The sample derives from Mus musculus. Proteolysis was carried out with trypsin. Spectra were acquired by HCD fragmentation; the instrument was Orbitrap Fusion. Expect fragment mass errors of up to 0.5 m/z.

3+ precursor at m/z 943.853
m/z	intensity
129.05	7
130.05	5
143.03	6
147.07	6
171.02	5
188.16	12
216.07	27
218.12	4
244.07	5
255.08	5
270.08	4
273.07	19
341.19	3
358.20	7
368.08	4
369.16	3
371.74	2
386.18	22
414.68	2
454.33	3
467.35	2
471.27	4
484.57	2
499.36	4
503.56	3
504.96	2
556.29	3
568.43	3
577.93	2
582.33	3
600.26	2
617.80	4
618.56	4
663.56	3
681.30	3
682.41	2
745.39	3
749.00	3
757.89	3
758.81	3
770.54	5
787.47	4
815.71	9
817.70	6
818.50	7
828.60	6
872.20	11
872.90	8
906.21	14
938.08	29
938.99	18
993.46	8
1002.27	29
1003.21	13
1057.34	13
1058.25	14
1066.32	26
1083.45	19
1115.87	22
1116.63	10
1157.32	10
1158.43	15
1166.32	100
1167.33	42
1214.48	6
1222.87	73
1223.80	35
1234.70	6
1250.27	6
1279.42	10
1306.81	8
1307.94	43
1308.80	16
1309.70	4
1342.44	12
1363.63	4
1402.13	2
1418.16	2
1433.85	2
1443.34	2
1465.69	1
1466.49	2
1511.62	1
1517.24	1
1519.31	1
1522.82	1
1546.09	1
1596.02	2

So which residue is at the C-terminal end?
Residue: lysine (K).

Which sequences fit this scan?
NTGLITVQGPVDREDLSTLRFSVLAK [high, 99%]

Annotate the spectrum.
m/z 129.05: y1-H2O
m/z 147.07: y1
m/z 188.16: a2
m/z 216.07: b2
m/z 218.12: y2
m/z 255.08: b3-H2O
m/z 273.07: b3
m/z 358.20: a4
m/z 368.08: b4-H2O
m/z 386.18: b4
m/z 471.27: a5
m/z 582.33: b6-H2O
m/z 600.26: b6
m/z 681.30: b7-H2O
m/z 815.71: y22^3
m/z 872.20: y24^3
m/z 906.21: y25^3
m/z 938.08: parent-H2O^3
m/z 1002.27: y18^2
m/z 1057.34: y19-H2O^2
m/z 1066.32: y19^2
m/z 1083.45: b20^2
m/z 1115.87: y20^2
m/z 1157.32: b21^2 or y21-H2O^2
m/z 1166.32: y21^2
m/z 1222.87: y22^2
m/z 1234.70: y11
m/z 1250.27: b23^2
m/z 1279.42: y23^2
m/z 1306.81: b24^2
m/z 1307.94: y24^2
m/z 1342.44: b25^2

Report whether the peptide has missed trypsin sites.
The peptide has 2, after R13 and R20.

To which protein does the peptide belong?
Protocadherin 1 (Pcdh1, F7BJK1), residues 174 to 199.